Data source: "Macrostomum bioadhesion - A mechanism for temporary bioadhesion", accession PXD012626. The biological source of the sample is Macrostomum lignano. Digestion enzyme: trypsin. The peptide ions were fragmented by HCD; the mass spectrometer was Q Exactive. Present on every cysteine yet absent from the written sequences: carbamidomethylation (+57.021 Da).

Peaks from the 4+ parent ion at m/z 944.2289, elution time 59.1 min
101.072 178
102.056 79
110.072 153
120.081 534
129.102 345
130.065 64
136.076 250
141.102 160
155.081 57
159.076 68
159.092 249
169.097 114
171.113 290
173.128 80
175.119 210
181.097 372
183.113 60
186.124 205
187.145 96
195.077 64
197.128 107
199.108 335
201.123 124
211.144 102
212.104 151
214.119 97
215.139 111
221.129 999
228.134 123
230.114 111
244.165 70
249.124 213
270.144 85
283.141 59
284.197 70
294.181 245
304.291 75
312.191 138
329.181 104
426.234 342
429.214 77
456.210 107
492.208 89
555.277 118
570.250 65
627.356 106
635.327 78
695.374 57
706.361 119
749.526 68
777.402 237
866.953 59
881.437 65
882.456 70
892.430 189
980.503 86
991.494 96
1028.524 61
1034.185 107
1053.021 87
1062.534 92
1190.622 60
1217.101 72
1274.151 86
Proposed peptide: TFPTINPATGEVITQVAEGDKADIDKAVDAANQAFR
Probability: 0.90
Share of listed intensity explained: 53% | Bonds covered: 14 of 35 | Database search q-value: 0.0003 | Order not shown by the fragments: T1-F2, P3-N6, P7-E11, V12-I13, T14-V16, A17-D20, K21-D25, N32-F35
Peak labels: immonium Q (101.072) | immonium E (102.056) | immonium F (120.081) | y1 (175.119) | internal-ATG-H2O (212.104) | a2 (221.129) | internal-ATG (230.114) | b2 (249.124) | internal-PAT (270.144) | internal-NPA (283.141) | internal-PTI-H2O (294.181) | internal-PTI (312.191) | internal-TIN (329.181) | internal-PTIN (426.234) | b4-H2O (429.214) | internal-PATGE (456.210) | internal-PATGEV (555.277) | y5 (635.327) | y6 (706.361) | y7 (777.402) | y16^2 (866.953) | y25^3 (882.456) | y8 (892.430) | y9 (991.494) | y30^3 (1034.185) | y20^2 (1053.021) | y10 (1062.534) | y11 (1190.622) | y23^2 (1217.101)